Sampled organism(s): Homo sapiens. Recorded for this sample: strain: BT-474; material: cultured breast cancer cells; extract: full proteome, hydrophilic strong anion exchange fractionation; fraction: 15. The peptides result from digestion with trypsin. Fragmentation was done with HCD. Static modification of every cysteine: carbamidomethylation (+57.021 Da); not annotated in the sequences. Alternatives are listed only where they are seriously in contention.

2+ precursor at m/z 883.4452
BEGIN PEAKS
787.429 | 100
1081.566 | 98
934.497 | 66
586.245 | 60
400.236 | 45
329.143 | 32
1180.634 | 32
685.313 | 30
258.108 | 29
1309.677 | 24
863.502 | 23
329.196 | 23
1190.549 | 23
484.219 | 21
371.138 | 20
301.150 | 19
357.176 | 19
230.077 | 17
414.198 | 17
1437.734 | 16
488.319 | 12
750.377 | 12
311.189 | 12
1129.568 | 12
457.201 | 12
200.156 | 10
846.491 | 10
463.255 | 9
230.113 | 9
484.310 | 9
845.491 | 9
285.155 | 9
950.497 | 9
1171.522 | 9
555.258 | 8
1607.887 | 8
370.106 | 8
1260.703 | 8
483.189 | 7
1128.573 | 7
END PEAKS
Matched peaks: 488.319 is y4 | 787.429 is y7 +PSD | 934.497 is y8 +F | 1081.566 is y9 +F | 1180.634 is y10 +V | 1309.677 is y11 +E | 1437.734 is y12 +Q | 230.077 is b2 +(+43.01)-EG | 329.143 is b3 +V | 457.201 is b4 +Q | 586.245 is b5 +E | 685.313 is b6 +V | 301.150 is a3 | 230.113 is int(QE-28) | 258.108 is int(QE) | 285.155 is int(GVQ) | 357.176 is int(VQE) | 414.198 is int(GVQE)
Possible peptides:
- (+43.01)-EGVQEVFFPSDLSLR | secure, 99%
PTMs: carbamylation on the N-terminus
Backbone bonds with an ion: 8 of 14
Protein: Grainyhead-like protein 1 homolog (GRHL1, Q9NZI5)
Protein's organism: Homo sapiens
Residues whose order the peaks leave open: E1-G2, P9-D11, L12-R15